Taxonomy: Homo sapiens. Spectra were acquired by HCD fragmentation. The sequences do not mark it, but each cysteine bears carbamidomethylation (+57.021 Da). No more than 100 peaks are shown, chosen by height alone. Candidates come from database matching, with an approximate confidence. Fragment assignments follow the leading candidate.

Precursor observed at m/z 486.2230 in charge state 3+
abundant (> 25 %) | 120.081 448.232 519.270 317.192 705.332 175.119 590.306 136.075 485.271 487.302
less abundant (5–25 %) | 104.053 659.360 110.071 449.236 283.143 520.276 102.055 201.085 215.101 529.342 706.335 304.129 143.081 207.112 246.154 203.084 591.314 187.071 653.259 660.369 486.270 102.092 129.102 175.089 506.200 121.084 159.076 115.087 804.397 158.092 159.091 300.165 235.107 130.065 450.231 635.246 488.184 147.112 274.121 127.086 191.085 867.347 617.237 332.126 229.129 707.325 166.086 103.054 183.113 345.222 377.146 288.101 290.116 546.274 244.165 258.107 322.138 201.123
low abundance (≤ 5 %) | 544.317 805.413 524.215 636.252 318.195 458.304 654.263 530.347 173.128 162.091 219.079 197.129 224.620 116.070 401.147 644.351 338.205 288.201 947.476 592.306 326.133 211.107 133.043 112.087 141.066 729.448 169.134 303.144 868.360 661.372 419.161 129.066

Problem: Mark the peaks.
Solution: 102.055 E immonium, 104.053 M immonium, 112.087 R-NH3 immonium, 115.087 int(AA-CO), 120.081 F immonium, 121.084 F immonium isotope, 143.081 int(AA), 158.092 y1-NH3, 159.076 int(DA-CO), 175.089 int(MA-CO), 175.119 y1, 187.071 int(DA), 191.085 int(SM-CO), 201.085 int(AE), 203.084 int(MA), 207.112 a2, 215.101 int(VD), 219.079 int(SM), 224.620 y4^2+, 229.129 y2-NH3, 235.107 b2, 246.154 y2, 258.107 int(DAA), 274.121 int(AAM), 290.116 int(SMA), 300.165 y3-NH3, 304.129 b3-H2O, 317.192 y3, 318.195 y3 isotope, 322.138 b3, 332.126 int(MAE), 377.146 int(SSMA), 419.161 int(SMAE), 448.232 y4, 449.236 y4 isotope, 506.200 b5-H2O, 519.270 y5, 520.276 y5 isotope, 524.215 b5, 590.306 y6, 591.314 y6 isotope, 635.246 b6-H2O, 636.252 b6-H2O isotope, 653.259 b6, 654.263 b6 isotope, 705.332 y7, 706.335 y7 isotope, 804.397 y8, 867.347 b8

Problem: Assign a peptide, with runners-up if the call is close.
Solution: FSSMAEVDAAMAAR (0.99)

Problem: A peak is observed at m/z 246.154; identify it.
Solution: The peak at m/z 246.154 comes from y2, that is, the last 2 residues (AR), charge 1+.